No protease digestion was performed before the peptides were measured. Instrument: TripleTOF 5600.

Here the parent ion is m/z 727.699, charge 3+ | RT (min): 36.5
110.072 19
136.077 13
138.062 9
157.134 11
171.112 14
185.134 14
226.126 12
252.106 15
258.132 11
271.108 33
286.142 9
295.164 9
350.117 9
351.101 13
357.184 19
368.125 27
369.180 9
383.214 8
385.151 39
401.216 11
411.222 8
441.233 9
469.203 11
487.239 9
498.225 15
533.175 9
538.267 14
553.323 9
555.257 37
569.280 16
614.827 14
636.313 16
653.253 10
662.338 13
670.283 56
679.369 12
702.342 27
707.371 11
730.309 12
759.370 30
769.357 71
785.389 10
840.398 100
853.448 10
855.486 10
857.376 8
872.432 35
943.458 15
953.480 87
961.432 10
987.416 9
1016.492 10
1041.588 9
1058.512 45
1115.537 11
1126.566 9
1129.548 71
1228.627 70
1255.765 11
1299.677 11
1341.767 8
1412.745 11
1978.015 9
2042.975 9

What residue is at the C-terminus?
The residue is aspartate (D).

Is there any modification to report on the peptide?
No, there is none to report.

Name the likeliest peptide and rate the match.
DKDTELGIADAVIAVDGINHD
ID confidence: 0.99

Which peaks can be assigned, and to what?
110.072 imm(H), 157.134 internal IA-CO, 171.112 internal LG, 185.134 internal IA, 226.126 b2-H2O, 271.108 y2, 286.142 internal DAV, 357.184 internal GIAD, 368.125 y3-NH3, 385.151 y3, 498.225 y4, 555.257 y5, 614.827 b12++, 653.253 y6-NH3, 662.338 b13-H2O++, 670.283 y6, 702.342 b6, 759.370 b7, 769.357 y7, 840.398 y8, 872.432 b8, 953.480 y9, 1058.512 b10, 1129.548 b11, 1228.627 b12, 1412.745 b14

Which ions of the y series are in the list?
y2, y3, y4, y5, y6, y7, y8 and y9.

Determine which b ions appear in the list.
b6, b7, b8, b10, b11, b12 and b14.

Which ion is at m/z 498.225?
m/z 498.225 is assigned as y4, that is, the last 4 residues (INHD), charge 1+.

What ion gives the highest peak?
Peak at m/z 840.398, assigned y8: the last 8 residues (AVDGINHD), charge 1+.